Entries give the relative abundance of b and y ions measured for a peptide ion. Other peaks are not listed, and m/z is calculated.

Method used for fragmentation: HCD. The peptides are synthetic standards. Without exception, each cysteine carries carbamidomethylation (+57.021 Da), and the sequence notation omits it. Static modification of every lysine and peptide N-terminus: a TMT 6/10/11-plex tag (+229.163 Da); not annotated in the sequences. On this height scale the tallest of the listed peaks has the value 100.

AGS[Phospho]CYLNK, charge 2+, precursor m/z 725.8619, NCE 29
301.207 86 b1
358.229 51 b2
376.276 100 y1
490.319 90 y2
525.227 12 b3
603.403 60 y3
766.466 35 y4
848.321 14 b5
926.497 76 y5
961.405 15 b6
1075.448 13 b7
1093.495 9 y6
1150.516 5 y7

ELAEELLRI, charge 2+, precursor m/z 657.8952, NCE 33
132.102 3 y1
288.203 10 y2
359.213 51 b1
401.287 12 y3
472.297 22 b2
514.371 42 y4
543.334 18 b3
592.348 100 b8^2
643.414 32 y5
672.377 43 b4
772.456 7 y6
801.419 63 b5
843.493 19 y7
914.503 38 b6
956.578 25 y8
1027.587 12 b7

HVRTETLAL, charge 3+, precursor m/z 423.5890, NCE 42
132.102 100 y1
184.118 3 b1^2
203.139 20 y2
311.703 17 b3^2
362.227 6 b4^2
367.229 31 b1
426.748 94 b5^2
466.298 17 b2
477.272 45 b6^2
533.814 11 b7^2
622.399 1 b3
852.489 7 b5
953.537 7 b6

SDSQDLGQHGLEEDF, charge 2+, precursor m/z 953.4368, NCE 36
166.086 5 y1
281.113 4 y2
317.202 4 b1
432.229 31 b2
519.261 6 b3
599.289 30 b9^2
627.799 84 b10^2
647.320 10 b4
684.341 18 b11^2
748.863 25 b12^2
762.347 100 b5
813.384 9 b13^2
846.363 16 y7
870.897 13 b14^2
875.431 26 b6
932.452 41 b7
1060.511 71 b8
1144.527 4 y10
1197.570 6 b9